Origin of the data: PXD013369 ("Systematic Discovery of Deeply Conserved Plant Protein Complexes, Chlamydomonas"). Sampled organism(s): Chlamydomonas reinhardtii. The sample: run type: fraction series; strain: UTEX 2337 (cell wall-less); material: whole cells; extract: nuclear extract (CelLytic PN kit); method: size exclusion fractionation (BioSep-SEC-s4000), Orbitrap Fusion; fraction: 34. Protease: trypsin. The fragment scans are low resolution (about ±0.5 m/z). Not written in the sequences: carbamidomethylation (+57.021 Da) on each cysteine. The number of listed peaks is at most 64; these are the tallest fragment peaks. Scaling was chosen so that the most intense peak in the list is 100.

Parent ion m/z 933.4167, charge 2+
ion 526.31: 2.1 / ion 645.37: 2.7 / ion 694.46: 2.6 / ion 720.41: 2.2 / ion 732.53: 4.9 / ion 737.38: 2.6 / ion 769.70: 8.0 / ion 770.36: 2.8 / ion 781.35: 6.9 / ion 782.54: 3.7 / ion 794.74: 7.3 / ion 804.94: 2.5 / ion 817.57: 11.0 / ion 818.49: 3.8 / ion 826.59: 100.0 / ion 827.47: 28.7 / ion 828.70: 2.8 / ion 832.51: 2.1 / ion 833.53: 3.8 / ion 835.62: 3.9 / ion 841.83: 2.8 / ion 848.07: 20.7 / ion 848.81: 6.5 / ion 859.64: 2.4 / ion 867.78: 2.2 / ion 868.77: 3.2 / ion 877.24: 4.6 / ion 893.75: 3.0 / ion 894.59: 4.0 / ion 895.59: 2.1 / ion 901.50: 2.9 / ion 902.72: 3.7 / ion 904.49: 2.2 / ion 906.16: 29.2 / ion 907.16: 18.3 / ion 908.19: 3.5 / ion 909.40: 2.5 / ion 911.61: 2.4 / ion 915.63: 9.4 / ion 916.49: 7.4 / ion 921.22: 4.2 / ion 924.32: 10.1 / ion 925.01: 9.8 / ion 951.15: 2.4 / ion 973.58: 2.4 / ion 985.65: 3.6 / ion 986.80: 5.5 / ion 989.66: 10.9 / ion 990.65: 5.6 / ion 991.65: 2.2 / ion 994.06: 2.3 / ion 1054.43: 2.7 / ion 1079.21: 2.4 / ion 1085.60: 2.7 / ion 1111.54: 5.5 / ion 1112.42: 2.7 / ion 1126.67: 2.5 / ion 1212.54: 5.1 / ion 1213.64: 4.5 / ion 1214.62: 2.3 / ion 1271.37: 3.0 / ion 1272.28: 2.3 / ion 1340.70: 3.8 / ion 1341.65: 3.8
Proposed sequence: ITPDVQTGCISCASGDGK, probability 99%
PTMs: only the fixed ones | Elemental formula: C74H124N22O30S2 | Monoisotopic mass: 1864.8295 Da | Precursor mass error: -5.7 ppm | Bonds covered: 8 of 17 | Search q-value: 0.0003 | Source protein: G10 protein (CHLRE_10g442400v5, A0A2K3DAL7) | Location: 133-150 | Protein's organism: Chlamydomonas reinhardtii | Precursor neutral mass: 1864.819 Da
What each peak is: 526.31 = b5, 694.46 = y7, 737.38 = b7-H2O, 781.35 = y8, 782.54 = y8 iso1, 817.57 = y16-H2O 2+, 826.59 = y16 2+, 894.59 = y9, 895.59 = y9 iso1, 924.32 = precursor-H2O 2+, 1054.43 = y10, 1085.60 = b10, 1111.54 = y11, 1112.42 = y11 iso1, 1212.54 = y12, 1213.64 = y12 iso1, 1340.70 = y13, 1341.65 = y13 iso1